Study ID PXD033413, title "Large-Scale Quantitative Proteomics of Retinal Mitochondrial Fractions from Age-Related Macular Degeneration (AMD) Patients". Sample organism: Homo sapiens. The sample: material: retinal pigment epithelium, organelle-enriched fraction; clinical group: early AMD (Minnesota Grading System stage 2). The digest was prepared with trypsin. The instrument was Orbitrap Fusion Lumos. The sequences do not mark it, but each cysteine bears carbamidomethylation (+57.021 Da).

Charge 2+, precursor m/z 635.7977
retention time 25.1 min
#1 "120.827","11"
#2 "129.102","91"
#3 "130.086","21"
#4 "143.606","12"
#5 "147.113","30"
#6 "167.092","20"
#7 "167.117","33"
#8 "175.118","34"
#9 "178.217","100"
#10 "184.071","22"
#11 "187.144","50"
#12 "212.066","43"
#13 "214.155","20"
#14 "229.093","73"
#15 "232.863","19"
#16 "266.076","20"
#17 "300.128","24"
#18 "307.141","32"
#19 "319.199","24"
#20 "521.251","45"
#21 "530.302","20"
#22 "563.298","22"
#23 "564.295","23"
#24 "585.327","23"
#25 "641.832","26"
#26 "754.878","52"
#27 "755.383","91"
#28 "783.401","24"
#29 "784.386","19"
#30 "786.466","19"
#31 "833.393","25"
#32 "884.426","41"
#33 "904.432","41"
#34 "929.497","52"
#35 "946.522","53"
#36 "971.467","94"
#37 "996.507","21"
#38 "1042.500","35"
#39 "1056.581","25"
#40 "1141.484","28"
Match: NNASTSYDVTAK
Chance of being right: 0.99
Formula: C52H83N15O22 | Precursor error: -2.3 ppm | Share of listed intensity explained: 34% | Bonds covered: 6 of 11 | Protein match: Ribosomal protein uL3-like (RPL3L, Q92901) | Organism: Homo sapiens | Observed mass: 1269.581 Da
Fragment matches:
y1: 147.113
y3: 319.199
y7: 783.401
y8: 884.426
y9: 971.467
y10: 1042.500
b2: 229.093
b3: 300.128
y1-H2O: 129.102
y1-NH3: 130.086
b2-NH3: 212.066